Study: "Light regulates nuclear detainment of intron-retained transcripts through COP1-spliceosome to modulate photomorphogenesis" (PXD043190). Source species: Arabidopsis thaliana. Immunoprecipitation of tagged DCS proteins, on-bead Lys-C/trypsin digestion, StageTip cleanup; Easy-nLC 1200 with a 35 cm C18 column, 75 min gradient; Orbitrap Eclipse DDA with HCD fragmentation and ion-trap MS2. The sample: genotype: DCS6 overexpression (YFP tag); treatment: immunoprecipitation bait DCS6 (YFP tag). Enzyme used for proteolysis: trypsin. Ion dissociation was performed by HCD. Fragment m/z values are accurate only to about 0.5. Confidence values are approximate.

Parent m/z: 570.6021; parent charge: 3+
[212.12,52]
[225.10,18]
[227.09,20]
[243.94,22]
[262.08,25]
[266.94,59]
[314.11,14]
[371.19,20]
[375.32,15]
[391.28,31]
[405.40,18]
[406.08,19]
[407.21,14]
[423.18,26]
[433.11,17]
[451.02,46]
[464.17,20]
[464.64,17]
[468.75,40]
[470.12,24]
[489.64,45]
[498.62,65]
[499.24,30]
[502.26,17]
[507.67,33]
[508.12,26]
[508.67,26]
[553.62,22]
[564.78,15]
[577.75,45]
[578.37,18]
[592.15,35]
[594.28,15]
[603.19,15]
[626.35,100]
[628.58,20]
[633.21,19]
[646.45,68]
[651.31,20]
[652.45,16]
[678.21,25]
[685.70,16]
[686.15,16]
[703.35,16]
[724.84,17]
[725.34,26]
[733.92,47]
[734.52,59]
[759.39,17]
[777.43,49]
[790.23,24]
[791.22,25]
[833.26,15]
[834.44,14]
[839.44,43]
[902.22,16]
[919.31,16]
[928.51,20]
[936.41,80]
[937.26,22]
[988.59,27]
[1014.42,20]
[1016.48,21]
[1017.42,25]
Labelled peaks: 266.94 is y2 | 919.31 is y7 | 1016.48 is y8 | 577.75 is y9++ | 685.70 is y11++ | 733.92 is y12++ | 489.64 is y12+++ | 243.94 is b3 | 470.12 is b5 | 791.22 is b8 | 564.78 is prec-H2O+++
Peptide: SGVPESHPLEHSWTF
Reliability: fairly confident
Runners-up: nothing close
Modifications: none | Calculated mass: 1708.7845 Da | Precursor error: -0.0 ppm | Intensity explained: 18% | Bonds covered: 7 of 14 | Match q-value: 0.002 | Precursor neutral mass: 1708.784 Da | Peptide ends: one end was not made by the enzyme | Order not shown by the fragments: S1-V3, L9-W13, T14-F15